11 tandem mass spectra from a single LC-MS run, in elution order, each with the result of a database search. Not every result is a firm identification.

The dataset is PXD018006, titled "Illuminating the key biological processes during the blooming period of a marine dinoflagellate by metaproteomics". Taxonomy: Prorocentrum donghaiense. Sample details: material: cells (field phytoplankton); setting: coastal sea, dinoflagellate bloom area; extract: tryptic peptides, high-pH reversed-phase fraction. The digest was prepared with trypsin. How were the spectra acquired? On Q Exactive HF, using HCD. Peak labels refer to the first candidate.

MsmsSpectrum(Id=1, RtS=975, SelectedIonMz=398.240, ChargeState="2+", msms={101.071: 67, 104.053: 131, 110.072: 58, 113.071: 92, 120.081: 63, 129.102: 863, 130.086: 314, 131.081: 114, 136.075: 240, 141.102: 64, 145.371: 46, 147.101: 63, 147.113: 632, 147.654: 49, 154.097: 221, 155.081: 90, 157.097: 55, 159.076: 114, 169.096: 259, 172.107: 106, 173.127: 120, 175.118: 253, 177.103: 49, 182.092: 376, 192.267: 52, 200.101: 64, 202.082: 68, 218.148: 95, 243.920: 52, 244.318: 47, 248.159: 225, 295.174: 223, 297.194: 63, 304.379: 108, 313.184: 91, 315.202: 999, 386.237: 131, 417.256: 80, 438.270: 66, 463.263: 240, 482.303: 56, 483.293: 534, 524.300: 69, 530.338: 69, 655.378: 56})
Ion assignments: 147.113 is y1+ | 218.148 is y2+ | 315.202 is y3+ | 386.237 is y4+ | 483.293 is y5+ | 313.184 is b3+ | 129.102 is y1-H2O+ | 130.086 is y1-NH3+ | 295.174 is b3-H2O+ | 463.263 is b5-H2O+ | 141.102 is internal-PA-CO | 169.096 is internal-PA
Top candidate: KPSPAPAK
Conf.: likely, 80%

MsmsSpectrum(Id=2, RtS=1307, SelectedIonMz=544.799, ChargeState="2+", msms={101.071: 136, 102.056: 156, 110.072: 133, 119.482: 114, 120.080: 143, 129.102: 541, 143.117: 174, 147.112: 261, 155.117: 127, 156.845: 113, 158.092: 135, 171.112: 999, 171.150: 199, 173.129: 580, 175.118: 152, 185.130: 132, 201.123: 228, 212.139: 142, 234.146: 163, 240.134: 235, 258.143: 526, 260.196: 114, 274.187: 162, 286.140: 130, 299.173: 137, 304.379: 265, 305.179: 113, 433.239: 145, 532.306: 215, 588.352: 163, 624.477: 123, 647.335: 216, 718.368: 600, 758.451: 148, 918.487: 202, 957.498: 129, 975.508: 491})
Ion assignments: 147.112 is y1+ | 234.146 is y2+ | 305.179 is y3+ | 433.239 is y4+ | 532.306 is y5+ | 647.335 is y6+ | 718.368 is y7+ | 918.487 is y9+ | 975.508 is y10+ | 171.112 is b2+ | 258.143 is b3+ | 129.102 is y1-H2O+ | 957.498 is y10-H2O+ | 240.134 is b3-H2O+ | 143.117 is a2+ | 173.129 is internal-SL-CO | 185.130 is internal-LA | 201.123 is internal-SL | 286.140 is internal-ADV | 299.173 is internal-VQA | 101.071 is Imm-Q
Top candidate: IGSLADVQASK
Conf.: near certain, 99%
Molecular formula: C46H81N13O17

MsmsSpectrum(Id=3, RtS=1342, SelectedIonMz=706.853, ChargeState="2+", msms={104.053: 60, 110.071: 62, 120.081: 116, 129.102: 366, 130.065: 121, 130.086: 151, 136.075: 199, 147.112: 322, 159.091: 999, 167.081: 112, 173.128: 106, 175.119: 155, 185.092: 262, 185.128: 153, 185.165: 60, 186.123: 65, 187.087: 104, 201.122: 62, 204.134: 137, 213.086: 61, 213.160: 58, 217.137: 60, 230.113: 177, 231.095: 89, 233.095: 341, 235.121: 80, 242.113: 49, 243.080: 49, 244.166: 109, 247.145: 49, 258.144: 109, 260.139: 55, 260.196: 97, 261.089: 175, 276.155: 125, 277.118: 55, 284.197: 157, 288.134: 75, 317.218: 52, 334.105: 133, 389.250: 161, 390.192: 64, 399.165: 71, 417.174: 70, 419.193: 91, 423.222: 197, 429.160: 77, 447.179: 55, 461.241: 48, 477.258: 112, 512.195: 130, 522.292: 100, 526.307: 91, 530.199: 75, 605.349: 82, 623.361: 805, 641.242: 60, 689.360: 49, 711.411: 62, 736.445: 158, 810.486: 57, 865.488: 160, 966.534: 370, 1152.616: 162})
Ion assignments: 147.112 is y1+ | 389.250 is y4+ | 526.307 is y5+ | 623.361 is y6+ | 736.445 is y7+ | 865.488 is y8+ | 966.534 is y9+ | 1152.616 is y10+ | 261.089 is b2+ | 129.102 is y1-H2O+ | 130.086 is y1-NH3+ | 243.080 is b2-H2O+ | 429.160 is b3-H2O+ | 233.095 is a2+ | 186.123 is internal-GK | 213.086 is internal-TE-H2O | 231.095 is internal-TE | 260.139 is internal-WT-CO | 288.134 is internal-WT | 399.165 is internal-WTE-H2O | 417.174 is internal-WTE | 477.258 is internal-PHGGK | 104.053 is Imm-M | 110.071 is Imm-H | 159.091 is Imm-W
Top candidate: EMWTEIPHGGKK
Conf.: near certain, 98%
Molecular formula: C63H97N17O18S

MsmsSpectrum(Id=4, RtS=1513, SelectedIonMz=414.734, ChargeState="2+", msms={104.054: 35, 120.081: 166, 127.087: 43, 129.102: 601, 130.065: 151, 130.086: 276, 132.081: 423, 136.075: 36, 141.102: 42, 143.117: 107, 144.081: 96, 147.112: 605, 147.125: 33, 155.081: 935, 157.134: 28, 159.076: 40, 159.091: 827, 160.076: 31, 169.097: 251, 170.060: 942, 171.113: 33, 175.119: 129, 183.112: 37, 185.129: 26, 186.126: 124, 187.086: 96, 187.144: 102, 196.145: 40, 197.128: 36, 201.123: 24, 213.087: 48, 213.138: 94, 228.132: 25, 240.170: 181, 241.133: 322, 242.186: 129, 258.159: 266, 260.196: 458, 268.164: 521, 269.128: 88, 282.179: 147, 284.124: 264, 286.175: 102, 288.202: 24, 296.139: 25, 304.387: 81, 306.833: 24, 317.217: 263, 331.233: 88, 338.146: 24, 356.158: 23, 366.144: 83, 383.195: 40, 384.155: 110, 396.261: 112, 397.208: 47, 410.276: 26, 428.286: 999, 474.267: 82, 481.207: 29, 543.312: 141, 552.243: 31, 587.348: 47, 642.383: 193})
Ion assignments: 147.112 is y1+ | 260.196 is y2+ | 331.233 is y3+ | 428.286 is y4+ | 543.312 is y5+ | 642.383 is y6+ | 129.102 is y1-H2O+ | 130.086 is y1-NH3+ | 242.186 is y2-H2O+ | 410.276 is y4-H2O+ | 258.159 is a2+ | 282.179 is internal-PAL | 284.124 is internal-DPA | 397.208 is internal-DPAL | 159.091 is Imm-W
Top candidate: WVDPALK
Conf.: near certain, 98%
Molecular formula: C40H61N9O10

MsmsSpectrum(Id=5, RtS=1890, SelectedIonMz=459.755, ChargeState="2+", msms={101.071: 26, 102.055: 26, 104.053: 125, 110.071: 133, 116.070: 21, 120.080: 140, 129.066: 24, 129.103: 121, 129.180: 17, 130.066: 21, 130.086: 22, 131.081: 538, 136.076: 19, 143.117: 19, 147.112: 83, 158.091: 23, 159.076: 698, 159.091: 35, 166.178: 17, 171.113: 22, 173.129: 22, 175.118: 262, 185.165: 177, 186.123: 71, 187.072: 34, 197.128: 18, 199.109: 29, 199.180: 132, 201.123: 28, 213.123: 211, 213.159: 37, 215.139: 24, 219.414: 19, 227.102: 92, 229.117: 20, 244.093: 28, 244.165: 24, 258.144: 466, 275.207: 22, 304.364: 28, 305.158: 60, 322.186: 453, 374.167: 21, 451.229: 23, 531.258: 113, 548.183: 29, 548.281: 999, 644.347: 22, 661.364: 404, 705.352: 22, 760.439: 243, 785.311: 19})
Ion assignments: 175.118 is y1+ | 322.186 is y2+ | 451.229 is y3+ | 548.281 is y4+ | 661.364 is y5+ | 760.439 is y6+ | 159.076 is b2+ | 258.144 is b3+ | 158.091 is y1-NH3+ | 305.158 is y2-NH3+ | 531.258 is y4-NH3+ | 131.081 is a2+ | 143.117 is internal-AV-CO | 171.113 is internal-AV | 185.165 is internal-VL-CO | 199.109 is internal-PE-CO | 213.159 is internal-VL | 227.102 is internal-PE | 374.167 is internal-PEF | 102.055 is Imm-E | 120.080 is Imm-F
Top candidate: SAVLPEFR
Conf.: very likely, 90%
Molecular formula: C42H67N11O12

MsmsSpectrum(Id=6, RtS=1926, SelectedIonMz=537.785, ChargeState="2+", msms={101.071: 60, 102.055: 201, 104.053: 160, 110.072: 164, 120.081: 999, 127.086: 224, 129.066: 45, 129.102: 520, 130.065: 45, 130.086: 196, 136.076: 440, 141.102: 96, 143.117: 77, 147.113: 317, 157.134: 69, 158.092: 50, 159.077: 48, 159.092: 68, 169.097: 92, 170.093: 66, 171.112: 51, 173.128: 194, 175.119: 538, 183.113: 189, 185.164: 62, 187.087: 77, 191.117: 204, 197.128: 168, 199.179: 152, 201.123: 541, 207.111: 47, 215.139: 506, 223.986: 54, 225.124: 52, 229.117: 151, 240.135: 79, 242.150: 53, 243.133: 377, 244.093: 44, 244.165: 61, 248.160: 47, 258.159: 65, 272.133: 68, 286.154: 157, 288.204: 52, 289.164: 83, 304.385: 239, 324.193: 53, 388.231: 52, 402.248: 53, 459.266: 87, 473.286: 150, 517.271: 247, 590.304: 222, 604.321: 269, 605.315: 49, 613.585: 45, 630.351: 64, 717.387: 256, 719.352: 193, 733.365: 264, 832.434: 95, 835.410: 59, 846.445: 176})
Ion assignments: 175.119 is y1+ | 289.164 is y2+ | 388.231 is y3+ | 459.266 is y4+ | 590.304 is y5+ | 719.352 is y6+ | 832.434 is y7+ | 243.133 is b2+ | 158.092 is y1-NH3+ | 272.133 is y2-NH3+ | 225.124 is b2-H2O+ | 102.055 is a1+ | 215.139 is a2+ | 104.053 is Imm-M
Top candidate: ELLEMAVNR
Conf.: near certain, 98%
Molecular formula: C45H79N13O15S

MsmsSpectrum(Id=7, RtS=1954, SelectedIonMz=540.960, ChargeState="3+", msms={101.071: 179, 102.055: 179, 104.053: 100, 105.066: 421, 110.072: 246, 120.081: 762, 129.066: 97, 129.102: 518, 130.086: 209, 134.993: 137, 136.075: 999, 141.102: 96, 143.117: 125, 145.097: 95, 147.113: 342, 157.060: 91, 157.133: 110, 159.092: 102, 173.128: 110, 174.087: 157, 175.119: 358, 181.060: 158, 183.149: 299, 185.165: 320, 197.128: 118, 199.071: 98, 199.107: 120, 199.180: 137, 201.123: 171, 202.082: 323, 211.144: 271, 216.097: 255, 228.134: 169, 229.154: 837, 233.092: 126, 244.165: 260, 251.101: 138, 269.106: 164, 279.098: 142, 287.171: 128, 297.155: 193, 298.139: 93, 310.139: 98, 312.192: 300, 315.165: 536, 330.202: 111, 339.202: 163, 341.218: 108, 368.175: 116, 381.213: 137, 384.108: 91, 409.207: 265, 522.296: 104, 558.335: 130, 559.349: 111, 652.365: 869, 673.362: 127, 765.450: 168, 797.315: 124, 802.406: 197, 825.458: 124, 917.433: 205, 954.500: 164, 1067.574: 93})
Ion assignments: 175.119 is y1+ | 559.349 is y5+ | 825.458 is y7+ | 954.500 is y8+ | 1067.574 is y9+ | 216.097 is b2+ | 199.071 is b2-NH3+ | 409.207 is b4-NH3+ | 101.071 is Imm-Q | 102.055 is Imm-E | 110.072 is Imm-H
Top candidate: SQPLQLEHEASILR
Conf.: likely, 80%

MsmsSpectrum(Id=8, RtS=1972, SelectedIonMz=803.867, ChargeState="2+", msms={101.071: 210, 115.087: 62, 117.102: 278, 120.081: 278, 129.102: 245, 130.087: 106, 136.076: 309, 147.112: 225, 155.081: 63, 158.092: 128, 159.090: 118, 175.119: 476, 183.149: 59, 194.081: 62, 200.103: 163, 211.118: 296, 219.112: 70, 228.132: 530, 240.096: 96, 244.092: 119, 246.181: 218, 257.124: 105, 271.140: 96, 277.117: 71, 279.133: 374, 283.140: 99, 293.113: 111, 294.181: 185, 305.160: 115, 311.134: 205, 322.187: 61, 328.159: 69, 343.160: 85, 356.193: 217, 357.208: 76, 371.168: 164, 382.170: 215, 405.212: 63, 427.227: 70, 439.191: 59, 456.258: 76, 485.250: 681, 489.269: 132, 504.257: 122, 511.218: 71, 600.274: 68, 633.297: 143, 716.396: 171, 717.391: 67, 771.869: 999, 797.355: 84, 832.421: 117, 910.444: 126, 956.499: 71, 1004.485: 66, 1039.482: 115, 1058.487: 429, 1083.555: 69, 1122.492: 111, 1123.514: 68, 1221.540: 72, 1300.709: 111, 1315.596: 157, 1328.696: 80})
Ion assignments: 175.119 is y1+ | 322.187 is y2+ | 485.250 is y3+ | 600.274 is y4+ | 504.257 is b4+ | 633.297 is b5+ | 1122.492 is b9+ | 158.092 is y1-NH3+ | 305.160 is y2-NH3+ | 797.355 is y6-CH4SO+ | 910.444 is y7-CH4SO+ | 1039.482 is y8-CH4SO+ | 1315.596 is y10-CH4SO+ | 211.118 is b2-NH3+ | 1058.487 is b9-CH4SO+ | 771.869 is p-CH4SO++ | 120.081 is Imm-F | 136.076 is Imm-Y
Top candidate: ARFEELNM(ox)DYFR
Conf.: very likely, 95%
Molecular formula: C71H103N19O22S

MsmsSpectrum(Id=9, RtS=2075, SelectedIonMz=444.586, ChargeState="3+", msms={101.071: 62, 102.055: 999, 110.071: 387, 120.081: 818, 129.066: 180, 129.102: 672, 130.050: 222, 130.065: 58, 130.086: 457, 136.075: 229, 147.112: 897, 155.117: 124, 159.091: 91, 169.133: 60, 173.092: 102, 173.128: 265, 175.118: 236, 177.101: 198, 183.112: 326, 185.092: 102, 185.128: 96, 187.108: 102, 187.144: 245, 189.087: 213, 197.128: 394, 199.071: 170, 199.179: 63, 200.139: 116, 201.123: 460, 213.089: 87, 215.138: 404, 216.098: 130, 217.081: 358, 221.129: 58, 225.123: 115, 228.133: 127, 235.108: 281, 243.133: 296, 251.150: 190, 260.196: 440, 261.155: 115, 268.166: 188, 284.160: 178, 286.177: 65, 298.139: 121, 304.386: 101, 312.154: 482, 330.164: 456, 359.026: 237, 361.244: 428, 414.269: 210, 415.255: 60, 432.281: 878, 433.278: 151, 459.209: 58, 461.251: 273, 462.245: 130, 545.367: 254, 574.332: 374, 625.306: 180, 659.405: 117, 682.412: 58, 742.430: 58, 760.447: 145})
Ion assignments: no assignments
Top candidate: no reliable match

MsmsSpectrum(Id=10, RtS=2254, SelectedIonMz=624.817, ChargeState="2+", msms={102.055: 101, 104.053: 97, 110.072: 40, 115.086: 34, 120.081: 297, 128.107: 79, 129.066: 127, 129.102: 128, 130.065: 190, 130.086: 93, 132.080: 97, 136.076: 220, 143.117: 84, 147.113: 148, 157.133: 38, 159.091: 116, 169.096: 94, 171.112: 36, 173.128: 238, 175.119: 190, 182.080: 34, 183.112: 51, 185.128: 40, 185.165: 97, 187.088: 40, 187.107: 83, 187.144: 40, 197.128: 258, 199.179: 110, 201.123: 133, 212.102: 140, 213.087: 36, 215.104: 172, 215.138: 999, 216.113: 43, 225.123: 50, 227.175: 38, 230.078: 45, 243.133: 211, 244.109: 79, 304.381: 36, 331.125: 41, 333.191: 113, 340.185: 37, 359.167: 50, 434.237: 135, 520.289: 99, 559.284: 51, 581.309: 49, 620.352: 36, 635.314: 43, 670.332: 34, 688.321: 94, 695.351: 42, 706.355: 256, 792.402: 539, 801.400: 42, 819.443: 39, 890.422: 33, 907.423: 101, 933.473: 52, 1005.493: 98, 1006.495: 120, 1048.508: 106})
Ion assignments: 147.113 is y1+ | 333.191 is y2+ | 434.237 is y3+ | 581.309 is y4+ | 695.351 is y5+ | 792.402 is y6+ | 907.423 is y7+ | 1006.495 is y8+ | 243.133 is b2+ | 129.102 is y1-H2O+ | 130.086 is y1-NH3+ | 225.123 is b2-H2O+ | 102.055 is a1+ | 215.138 is a2+ | 187.107 is internal-VD-CO | 212.102 is internal-PN | 213.087 is internal-DP | 215.104 is internal-VD | 120.081 is Imm-F | 159.091 is Imm-W
Top candidate: EIVDPNFTWK
Conf.: near certain, 99%
Molecular formula: C59H85N13O17

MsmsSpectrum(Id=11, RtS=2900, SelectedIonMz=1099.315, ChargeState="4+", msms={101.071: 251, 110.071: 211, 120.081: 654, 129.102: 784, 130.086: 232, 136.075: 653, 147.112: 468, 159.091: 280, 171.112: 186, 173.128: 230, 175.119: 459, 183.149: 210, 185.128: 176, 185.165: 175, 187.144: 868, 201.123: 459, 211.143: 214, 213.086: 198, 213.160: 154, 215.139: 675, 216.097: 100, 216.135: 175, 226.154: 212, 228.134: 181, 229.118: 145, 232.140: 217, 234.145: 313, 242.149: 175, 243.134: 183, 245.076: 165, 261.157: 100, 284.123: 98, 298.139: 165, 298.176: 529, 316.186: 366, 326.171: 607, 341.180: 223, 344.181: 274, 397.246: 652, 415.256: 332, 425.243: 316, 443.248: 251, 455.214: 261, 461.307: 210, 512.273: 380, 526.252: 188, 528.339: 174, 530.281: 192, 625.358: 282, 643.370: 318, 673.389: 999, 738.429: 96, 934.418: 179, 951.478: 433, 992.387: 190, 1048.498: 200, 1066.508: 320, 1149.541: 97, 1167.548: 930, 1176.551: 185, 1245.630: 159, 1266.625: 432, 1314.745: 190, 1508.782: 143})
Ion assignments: no assignments
Top candidate: no confident match